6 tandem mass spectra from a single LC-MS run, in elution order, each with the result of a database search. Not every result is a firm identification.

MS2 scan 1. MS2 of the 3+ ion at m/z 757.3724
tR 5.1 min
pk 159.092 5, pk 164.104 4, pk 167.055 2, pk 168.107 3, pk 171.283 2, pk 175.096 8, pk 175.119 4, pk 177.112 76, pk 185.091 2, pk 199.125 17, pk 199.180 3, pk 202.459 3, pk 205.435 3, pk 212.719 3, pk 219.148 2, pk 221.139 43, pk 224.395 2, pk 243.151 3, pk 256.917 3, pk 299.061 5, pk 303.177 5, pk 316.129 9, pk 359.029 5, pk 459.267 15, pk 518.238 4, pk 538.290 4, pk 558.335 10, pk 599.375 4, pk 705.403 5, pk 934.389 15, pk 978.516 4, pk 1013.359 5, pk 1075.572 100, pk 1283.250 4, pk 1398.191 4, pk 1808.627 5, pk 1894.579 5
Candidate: QNNSVFEDM(+15.99)IPSWFVGVAGR as its M+1 isotope (90%)
Peaks accounted for:
175.119  y1
303.177  y3
459.267  y5
558.335  y6
705.403  y7
978.516  y9
1075.572  y10
538.290  y10++
934.389  b8
185.091  int. PS
518.238  int. PSWF
159.092  immonium W

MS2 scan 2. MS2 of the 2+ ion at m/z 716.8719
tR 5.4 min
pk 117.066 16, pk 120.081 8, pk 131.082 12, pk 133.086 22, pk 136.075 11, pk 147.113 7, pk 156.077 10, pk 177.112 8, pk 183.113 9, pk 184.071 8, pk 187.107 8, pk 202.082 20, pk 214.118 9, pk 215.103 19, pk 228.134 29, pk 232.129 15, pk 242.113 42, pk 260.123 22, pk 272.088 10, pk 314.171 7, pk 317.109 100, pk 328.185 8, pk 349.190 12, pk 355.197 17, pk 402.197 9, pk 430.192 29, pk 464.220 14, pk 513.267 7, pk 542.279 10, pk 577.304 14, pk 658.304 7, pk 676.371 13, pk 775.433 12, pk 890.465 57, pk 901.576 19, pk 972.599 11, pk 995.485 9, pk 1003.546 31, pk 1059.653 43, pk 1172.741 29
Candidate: (+57.02)-SGDLIDVVLDMAK (75%)
Peaks accounted for:
147.113  y1
349.190  y3
464.220  y4
577.304  y5
676.371  y6
775.433  y7
890.465  y8
1003.546  y9
202.082  b2
317.109  b3
430.192  b4
658.304  b6
184.071  b2-H2O
117.066  a1
402.197  a4
187.107  int. DV-CO
215.103  int. DV
314.171  int. DVV
328.185  int. IDV

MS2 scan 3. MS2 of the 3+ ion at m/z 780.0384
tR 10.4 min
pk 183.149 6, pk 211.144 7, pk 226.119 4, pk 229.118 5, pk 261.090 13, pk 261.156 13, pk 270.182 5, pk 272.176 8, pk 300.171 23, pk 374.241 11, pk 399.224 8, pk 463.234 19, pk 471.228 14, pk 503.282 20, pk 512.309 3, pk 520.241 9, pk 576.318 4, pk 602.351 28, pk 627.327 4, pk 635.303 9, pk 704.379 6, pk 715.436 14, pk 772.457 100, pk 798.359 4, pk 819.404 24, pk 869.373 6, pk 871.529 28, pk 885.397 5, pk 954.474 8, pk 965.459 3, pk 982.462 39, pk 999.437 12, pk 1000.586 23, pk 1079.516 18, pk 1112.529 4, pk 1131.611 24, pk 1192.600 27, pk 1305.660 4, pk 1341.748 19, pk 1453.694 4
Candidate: GAAFYQVIN(+0.98)NFINSYGQDTSK (40%) or GAAFYQVINN(+0.98)FINSYGQDTSK (25%) or GAAFYQ(+0.98)VINNFINSYGQDTSK (20%)
The doubt is over which residue is modified.
Peaks accounted for (first sequence):
635.303  y6
798.359  y7
885.397  y8
999.437  y9
1112.529  y10
965.459  b9
1079.516  b10
1453.694  b13

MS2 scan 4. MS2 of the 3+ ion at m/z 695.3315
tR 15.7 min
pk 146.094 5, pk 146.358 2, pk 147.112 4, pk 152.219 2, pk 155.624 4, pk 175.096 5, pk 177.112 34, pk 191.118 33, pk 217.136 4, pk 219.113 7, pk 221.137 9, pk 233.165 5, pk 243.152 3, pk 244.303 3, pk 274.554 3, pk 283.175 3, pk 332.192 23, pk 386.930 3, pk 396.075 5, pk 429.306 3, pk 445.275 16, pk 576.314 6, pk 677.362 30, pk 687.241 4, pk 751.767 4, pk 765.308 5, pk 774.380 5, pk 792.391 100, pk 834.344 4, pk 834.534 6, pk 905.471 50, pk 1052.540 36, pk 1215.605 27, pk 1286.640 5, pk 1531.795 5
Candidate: AFTSENM(+15.99)AYFIDTMLGQK as its M+1 isotope (85%)
Peaks accounted for:
147.112  y1
332.192  y3
445.275  y4
576.314  y5
677.362  y6
792.391  y7
905.471  y8
1052.540  y9
1215.605  y10
1286.640  y11
219.113  b2
191.118  a2

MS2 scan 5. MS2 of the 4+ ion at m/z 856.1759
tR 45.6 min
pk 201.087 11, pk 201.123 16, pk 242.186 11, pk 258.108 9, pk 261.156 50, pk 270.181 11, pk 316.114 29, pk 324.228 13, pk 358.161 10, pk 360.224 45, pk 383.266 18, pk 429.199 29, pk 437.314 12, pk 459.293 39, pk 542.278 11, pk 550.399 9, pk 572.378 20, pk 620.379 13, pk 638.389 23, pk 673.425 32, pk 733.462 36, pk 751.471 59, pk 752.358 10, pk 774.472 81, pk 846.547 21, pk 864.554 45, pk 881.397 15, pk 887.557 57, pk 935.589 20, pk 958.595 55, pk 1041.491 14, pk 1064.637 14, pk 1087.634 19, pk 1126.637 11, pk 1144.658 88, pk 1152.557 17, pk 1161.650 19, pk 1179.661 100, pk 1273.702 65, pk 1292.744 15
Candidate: (+57.02)-VILVAPTAGAGDLQTDWEDFLGTLEASDFANK (35%)
Peaks accounted for:
261.156  y2
752.358  y7
881.397  y8
1152.557  y11
270.181  b2
383.266  b3
751.471  b7
733.462  b7-H2O
242.186  a2

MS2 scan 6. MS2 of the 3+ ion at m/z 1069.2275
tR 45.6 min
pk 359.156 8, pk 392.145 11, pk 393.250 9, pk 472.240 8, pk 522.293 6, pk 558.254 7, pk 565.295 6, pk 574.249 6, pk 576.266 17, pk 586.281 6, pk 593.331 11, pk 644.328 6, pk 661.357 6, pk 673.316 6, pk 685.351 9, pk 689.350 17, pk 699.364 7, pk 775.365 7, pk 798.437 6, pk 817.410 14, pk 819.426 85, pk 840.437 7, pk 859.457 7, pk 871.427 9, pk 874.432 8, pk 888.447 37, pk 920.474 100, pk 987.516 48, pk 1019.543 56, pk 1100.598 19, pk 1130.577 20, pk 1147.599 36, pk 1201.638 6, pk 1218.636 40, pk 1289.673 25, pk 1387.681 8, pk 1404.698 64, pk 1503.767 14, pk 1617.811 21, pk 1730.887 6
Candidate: unidentified

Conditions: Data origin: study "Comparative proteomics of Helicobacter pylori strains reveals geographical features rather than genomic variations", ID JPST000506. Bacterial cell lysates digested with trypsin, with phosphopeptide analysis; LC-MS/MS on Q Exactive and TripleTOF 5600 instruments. Recorded for this sample: organism: Helicobacter pylori. The protein sample was treated with trypsin for digestion.